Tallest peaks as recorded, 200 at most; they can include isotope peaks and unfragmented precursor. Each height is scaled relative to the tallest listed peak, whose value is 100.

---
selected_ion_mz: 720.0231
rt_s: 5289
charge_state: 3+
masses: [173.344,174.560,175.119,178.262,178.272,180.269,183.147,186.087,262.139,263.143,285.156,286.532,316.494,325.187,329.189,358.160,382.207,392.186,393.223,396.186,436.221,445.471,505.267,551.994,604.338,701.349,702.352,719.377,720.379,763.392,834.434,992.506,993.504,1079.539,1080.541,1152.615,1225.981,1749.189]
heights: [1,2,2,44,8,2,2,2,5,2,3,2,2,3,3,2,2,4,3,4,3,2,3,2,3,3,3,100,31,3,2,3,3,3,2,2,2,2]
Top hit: NAVTQFISSMSASADVLAM(+15.99)AK
Chance of being right: 90%
Competing matches: none
Mods: oxidation on M19 | Theoretical neutral mass: 2157.0446 Da | Error: +1.3 ppm | Intensity explained: 10% | Backbone bonds with an ion: 7 of 20 | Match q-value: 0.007 | From protein: Ubiquinol-cytochrome c reductase, Rieske iron-sulfur polypeptide 1 (UQCRFS1, A0A0A0MXF2) | Residues: 180-200
Explained peaks: 186.087 = b2; 285.156 = b3; 382.207 = y7++; 436.221 = y4; 763.392 = y7; 834.434 = y8; 992.506 = y10; 993.504 = y10 13C; 1079.539 = y11; 1080.541 = y11 13C

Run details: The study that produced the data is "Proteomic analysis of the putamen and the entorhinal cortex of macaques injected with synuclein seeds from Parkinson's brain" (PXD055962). Digestion was done with trypsin. The spectra come from Orbitrap Fusion Lumos, and fragmentation was by HCD.